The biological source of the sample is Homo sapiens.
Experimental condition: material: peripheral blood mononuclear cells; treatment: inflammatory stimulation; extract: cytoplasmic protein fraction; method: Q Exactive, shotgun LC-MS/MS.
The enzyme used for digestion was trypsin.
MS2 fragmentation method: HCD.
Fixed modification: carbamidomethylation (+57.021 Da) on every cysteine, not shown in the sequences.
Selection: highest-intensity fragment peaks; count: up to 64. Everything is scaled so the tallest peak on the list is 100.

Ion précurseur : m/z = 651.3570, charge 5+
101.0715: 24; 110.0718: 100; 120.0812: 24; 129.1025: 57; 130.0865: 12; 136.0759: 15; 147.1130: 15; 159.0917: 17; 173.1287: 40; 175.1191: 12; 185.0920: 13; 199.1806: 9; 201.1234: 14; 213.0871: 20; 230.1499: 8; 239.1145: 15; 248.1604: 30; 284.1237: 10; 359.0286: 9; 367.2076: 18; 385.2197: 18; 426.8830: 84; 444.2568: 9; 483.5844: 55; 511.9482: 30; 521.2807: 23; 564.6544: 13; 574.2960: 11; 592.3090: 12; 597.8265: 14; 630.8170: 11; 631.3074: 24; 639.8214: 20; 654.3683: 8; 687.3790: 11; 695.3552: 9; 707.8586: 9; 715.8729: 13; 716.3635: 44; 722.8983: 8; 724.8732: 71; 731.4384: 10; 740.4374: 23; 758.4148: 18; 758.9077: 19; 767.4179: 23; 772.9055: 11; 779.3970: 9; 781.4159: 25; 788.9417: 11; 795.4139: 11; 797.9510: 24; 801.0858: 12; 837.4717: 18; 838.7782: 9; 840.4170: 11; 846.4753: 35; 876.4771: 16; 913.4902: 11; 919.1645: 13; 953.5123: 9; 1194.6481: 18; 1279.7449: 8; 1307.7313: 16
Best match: RFGRFDREVDIGIPDATGRLEILQIHTK 0.90
Modified residues: none
Elemental formula: C144H234N44O42
Cleavages seen: 13 of 27
Protein: Transitional endoplasmic reticulum ATPase (VCP, P55072)
Location: 359-386
Assignments:
m/z 147.1130: y1
m/z 248.1604: y2
m/z 385.2197: y3
m/z 740.4374: y13++
m/z 797.9510: y14++
m/z 846.4753: y15++
m/z 564.6544: y15+++
m/z 779.3970: b6
m/z 639.8214: b10++
m/z 426.8830: b10+++
m/z 724.8732: b12++
m/z 483.5844: b12+++
m/z 781.4159: b13++
m/z 521.2807: b13+++
m/z 801.0858: b21+++
m/z 838.7782: b22+++
m/z 876.4771: b23+++
m/z 919.1645: b24+++
m/z 129.1025: y1-H2O
m/z 130.0865: y1-NH3
m/z 230.1499: y2-H2O
m/z 367.2076: y3-H2O
m/z 731.4384: y13-H2O++
m/z 788.9417: y14-H2O++
m/z 837.4717: y15-H2O++
m/z 630.8170: b10-H2O++
m/z 631.3074: b10-NH3++
m/z 715.8729: b12-H2O++
m/z 716.3635: b12-NH3++
m/z 772.9055: b13-NH3++
m/z 185.0920: int PD-CO
m/z 213.0871: int PD
m/z 239.1145: int HT
m/z 284.1237: int PDA
m/z 101.0715: immonium Q
m/z 110.0718: immonium H
m/z 120.0812: immonium F